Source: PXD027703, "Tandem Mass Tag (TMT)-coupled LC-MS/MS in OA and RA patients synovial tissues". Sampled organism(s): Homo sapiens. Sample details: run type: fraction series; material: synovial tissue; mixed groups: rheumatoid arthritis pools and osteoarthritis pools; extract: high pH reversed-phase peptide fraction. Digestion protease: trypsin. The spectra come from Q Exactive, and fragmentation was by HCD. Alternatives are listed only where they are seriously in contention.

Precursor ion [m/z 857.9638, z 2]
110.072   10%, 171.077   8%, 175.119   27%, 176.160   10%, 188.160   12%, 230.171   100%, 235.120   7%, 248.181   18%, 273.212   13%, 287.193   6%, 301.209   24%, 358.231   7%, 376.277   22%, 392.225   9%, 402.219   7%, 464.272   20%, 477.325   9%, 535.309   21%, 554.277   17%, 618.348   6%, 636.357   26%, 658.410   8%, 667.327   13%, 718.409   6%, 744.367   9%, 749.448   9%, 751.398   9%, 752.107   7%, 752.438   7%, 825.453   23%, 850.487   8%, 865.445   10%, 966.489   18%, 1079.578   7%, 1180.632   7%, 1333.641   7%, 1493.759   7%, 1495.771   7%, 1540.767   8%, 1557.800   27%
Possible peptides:
1) [+229.1629]-AYATITNNC[+57.0215]TK[+229.1629] [confident]
Elemental formula: C68[13C]8H125N17[15N]2O23S | Calculated mass: 1713.9126 Da | Intensity explained: 54% | Backbone bonds with an ion: 9 of 10 | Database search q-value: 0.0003 | Protein match: Titin (TTN, Q8WZ42) | Protein's organism: Homo sapiens | Observed mass: 1713.913 Da | Residues the ladder does not order: N8-C9
Explained peaks: 230.17: cleaved tag, 636.36: b4, 301.21: b1, 376.28: y1, 535.31: b3, 464.27: b2, 966.49: y6, 273.21: a1, 865.45: y5, 751.40: y4, 749.45: b5, 477.33: y2, 850.49: b6, 1180.63: y8, 1079.58: y7, 618.35: b4-H2O